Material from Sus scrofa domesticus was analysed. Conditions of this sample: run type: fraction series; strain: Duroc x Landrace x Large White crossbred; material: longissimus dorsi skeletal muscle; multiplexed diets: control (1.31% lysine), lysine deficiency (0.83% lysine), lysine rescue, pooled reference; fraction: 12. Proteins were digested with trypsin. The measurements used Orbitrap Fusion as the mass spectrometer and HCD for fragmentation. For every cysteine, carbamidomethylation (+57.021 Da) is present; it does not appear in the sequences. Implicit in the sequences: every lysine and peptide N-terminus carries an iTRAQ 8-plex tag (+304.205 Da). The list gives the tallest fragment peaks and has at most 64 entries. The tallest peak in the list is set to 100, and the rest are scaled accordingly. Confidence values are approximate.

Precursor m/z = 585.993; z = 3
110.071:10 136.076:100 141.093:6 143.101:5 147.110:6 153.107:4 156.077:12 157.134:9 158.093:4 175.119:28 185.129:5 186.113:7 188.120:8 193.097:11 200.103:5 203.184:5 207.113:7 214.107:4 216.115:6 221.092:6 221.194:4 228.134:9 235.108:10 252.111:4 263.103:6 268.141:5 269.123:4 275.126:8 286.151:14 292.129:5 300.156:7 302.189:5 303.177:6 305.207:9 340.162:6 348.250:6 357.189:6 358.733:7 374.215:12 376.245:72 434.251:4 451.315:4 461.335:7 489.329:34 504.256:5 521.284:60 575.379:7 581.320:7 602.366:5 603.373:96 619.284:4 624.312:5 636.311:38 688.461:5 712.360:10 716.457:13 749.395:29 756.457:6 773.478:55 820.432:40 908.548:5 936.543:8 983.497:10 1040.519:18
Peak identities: immonium Y = 136.076, b3 = 603.373, y4 = 521.284, b5 = 773.478, y7 = 820.432, y5 = 636.311, b2 = 489.329, y6 = 749.395, y1 = 175.119, y9 = 1040.519, y2-NH3 = 286.151, b4 = 716.457, y3 = 374.215, int. GY-CO = 193.097, y8 = 983.497, int. YA = 235.108, int. AL-CO = 157.134, int. LN = 228.134, b6 = 936.543, int. YA-CO = 207.113, int. ALD = 300.156, a3 = 575.379, a2 = 461.335, y2 = 303.177, b5-NH3 = 756.457, y3-NH3 = 357.189, int. DF = 263.103, int. GY = 221.092, int. AL = 185.129, y4-NH3 = 504.256, int. AQ = 200.103, int. GYA = 292.129, a6 = 908.548, y1-NH3 = 158.093, y5-NH3 = 619.284
Assignment: ALNLGYALDFAQR
Chance of being right: 99%
PTMs: only the fixed ones | Formula: C73[13C]7H126N21[15N]O22 | Theoretical neutral mass: 1754.9622 Da | Bond coverage: 11 of 12 | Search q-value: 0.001 | Precursor neutral mass: 1754.957 Da | Residues whose order the peaks leave open: A1-L2